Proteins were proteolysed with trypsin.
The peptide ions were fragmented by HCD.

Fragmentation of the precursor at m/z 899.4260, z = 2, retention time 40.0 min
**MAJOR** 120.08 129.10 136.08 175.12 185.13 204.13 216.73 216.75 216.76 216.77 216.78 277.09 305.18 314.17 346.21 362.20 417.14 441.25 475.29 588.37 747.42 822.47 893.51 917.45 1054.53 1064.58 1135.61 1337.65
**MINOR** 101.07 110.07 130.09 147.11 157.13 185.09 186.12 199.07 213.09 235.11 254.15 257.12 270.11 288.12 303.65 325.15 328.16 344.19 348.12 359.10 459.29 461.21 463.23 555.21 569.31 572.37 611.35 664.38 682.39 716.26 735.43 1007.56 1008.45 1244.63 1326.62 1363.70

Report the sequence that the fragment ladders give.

Precursor (2+) at m/z 899.4260: neutral mass 1796.837 Da.

Take water plus a proton (19.018) as the start and read the y series from the C-terminus:
y1 147.11: +128.09 = K
y2 204.13: +57.02 = G
y3 305.18: +101.05 = T
y4 362.20: +57.02 = G
y5 475.29: +113.09 = L/I
y6 588.37: +113.08 = L/I
y7 735.43: +147.06 = F
y8 822.47: +87.04 = S
y9 893.51: +71.04 = A
y10 1007.56: +114.05 = N
y11 1064.58: +57.02 = G
y12 1135.61: +71.03 = A
y14 1363.70: +228.09 = possibly M + P, or N + N (order not shown)
Last y ion to MH+: 434.14 = an open gap

Result: [434.14 Da][228.09 Da]AGNASFLLGTGK, incomplete where a mass is shown. L is written for L/I.

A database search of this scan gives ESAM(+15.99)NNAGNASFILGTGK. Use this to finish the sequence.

434.14 Da is ESAM(+15.99), whose residues add up to 434.147.
228.09 Da is NN, whose residues add up to 228.086.
Peptide mass: 1796.836 Da (calculated).

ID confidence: 99%
Peak identities:
475.29 y5
362.20 y4
1064.58 y11
129.10 y1-H2O
204.13 y2
822.47 y8
588.37 y6
1135.61 y12
305.18 y3
417.14 b4-H2O
120.08 F immonium
893.51 y9
1007.56 y10
1363.70 y14
147.11 y1
344.19 y4-H2O
270.11 b3-H2O
186.12 y2-H2O
288.12 b3
716.26 b7-H2O
735.43 y7
199.07 b2-H2O
130.09 y1-NH3
235.11 internal SF